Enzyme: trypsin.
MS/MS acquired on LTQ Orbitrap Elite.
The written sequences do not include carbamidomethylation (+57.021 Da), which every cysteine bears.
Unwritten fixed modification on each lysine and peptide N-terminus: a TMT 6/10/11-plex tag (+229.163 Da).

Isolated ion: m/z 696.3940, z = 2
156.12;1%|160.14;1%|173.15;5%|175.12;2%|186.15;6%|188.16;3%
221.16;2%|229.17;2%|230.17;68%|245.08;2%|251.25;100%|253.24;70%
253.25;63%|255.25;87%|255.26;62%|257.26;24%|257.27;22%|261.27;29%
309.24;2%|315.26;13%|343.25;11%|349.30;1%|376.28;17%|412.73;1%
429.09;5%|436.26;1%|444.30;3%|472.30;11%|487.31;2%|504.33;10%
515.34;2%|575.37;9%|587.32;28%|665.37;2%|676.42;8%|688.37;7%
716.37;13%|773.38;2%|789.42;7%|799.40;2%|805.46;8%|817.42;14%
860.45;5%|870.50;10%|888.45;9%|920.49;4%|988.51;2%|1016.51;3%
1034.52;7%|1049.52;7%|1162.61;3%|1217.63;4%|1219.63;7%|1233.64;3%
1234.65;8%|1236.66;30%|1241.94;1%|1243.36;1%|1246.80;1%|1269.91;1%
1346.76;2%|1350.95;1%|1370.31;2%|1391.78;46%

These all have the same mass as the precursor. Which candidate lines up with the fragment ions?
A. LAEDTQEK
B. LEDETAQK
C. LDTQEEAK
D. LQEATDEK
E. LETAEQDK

B, sequence LEDETAQK.

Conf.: 99%
Fragment annotation:
230.17	cleaved tag
315.26	a1
343.25	b1
376.28	y1
444.30	a2
472.30	b2
487.31	y2-NH3
504.33	y2
575.37	y3
587.32	b3
676.42	y4
688.37	a4
716.37	b4
789.42	a5
799.40	b5-H2O
805.46	y5
817.42	b5
860.45	a6
888.45	b6
920.49	y6
988.51	a7
1016.51	b7
1049.52	y7
1391.78	precursor